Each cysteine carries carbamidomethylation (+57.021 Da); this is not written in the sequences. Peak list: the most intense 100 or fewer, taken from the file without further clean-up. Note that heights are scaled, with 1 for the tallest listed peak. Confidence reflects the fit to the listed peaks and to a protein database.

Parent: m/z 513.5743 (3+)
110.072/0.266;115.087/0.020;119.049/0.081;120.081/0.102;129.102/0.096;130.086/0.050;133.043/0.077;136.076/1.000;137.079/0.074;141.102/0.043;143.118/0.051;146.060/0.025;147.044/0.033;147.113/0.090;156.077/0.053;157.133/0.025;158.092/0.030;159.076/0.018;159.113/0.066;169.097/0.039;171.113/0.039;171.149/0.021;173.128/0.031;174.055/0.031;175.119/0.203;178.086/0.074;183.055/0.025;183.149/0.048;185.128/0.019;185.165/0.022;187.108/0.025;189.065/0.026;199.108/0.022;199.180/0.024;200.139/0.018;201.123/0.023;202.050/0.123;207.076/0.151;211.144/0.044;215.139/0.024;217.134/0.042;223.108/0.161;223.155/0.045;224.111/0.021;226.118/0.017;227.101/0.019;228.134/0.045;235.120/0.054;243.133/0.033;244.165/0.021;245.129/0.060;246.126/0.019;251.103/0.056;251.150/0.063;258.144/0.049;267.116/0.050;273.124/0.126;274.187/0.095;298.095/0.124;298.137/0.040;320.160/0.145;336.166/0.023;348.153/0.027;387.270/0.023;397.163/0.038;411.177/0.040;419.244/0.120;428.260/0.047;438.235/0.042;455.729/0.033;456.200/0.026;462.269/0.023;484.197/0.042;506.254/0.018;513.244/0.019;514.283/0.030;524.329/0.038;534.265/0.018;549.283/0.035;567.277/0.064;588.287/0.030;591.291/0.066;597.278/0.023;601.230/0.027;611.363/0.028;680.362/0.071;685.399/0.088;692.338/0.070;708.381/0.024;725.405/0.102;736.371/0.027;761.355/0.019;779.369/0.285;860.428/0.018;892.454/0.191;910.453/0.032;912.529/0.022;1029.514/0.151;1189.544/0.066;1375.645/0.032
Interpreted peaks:
- y1+, 175.119
- y3+, 419.244
- y4+, 534.265
- y5+, 591.291
- y6+, 692.338
- y7+, 779.369
- y8+, 892.454
- y9+, 1029.514
- y10+, 1189.544
- y12+, 1375.645
- b2+, 251.103
- y1-NH3+, 158.092
- y7-H2O+, 761.355
- y9-H2O++, 506.254
- a2+, 223.108
- internal TG, 159.076
- internal SV-CO, 159.113
- internal SV-H2O, 169.097
- internal LS-CO, 173.128
- internal SV, 187.108
- internal LS, 201.123
- internal HL-CO, 223.155
- internal HL, 251.150
- internal CH, 298.095
- internal VCH, 397.163
- internal SVCH, 484.197
- H immonium, 110.072
- C(cam) immonium, 133.043
- Y immonium, 136.076
- Y immonium isotope, 137.079
- a2+ isotope, 224.111
Peptide: YSVCHLSTGDMLR
Chance of being right: 0.99
Lower-ranked matches: nothing close
Monoisotopic mass: 1537.7017 Da
Error: -0.4 ppm
Explained intensity: 52%
Source protein: Adenylate kinase (LOC118272363, A0A2H1WLV9)
Species: Spodoptera frugiperda
Order taken from the database: M11-L12

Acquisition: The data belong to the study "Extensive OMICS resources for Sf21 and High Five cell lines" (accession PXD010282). Species in the dataset: Spodoptera frugiperda and Trichoplusia ni. Proteolysis was carried out with trypsin. Peaks come from MaxQuant's processed lists, in which most multiply charged fragments are given as 1+.